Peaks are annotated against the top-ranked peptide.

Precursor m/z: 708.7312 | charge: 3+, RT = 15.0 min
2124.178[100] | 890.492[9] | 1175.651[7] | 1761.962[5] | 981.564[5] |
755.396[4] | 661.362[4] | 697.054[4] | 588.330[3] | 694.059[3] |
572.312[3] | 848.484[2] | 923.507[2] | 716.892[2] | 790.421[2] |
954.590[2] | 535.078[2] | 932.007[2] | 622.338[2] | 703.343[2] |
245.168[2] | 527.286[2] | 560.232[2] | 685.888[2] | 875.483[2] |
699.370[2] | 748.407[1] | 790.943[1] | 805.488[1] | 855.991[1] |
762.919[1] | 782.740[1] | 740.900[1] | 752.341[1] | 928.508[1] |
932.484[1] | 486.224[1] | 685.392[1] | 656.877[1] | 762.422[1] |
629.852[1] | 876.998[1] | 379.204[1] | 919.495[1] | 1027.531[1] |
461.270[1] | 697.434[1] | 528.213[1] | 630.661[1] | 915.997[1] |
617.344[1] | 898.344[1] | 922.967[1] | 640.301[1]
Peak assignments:
* 461.270 = int. SLFL
* 527.286 = b5
* 572.312 = y10++
* 588.330 = b10++
* 685.392 = y12++
* 685.888 = y12++ 13C
* 716.892 = b13++
* 755.396 = b7
* 790.421 = b14++
* 790.943 = y14-NH3++
* 805.488 = y7
* 875.483 = y8-NH3
* 890.492 = b16++
* 919.495 = y17-NH3++
* 932.007 = b17-H2O++
* 932.484 = b17-NH3++
* 981.564 = b9
* 1175.651 = b10
* 1761.962 = b16-H2O
* 2124.178 = prec
Top candidate: LRGEALDLLH[Carbamidomethyl]GSLFLSTPK (prob. 40%); else something unlisted (prob. 60%)

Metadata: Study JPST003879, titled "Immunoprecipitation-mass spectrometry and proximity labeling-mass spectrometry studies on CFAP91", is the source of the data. The sample analysed here came from Mus musculus. Proteins were subjected to digestion with trypsin.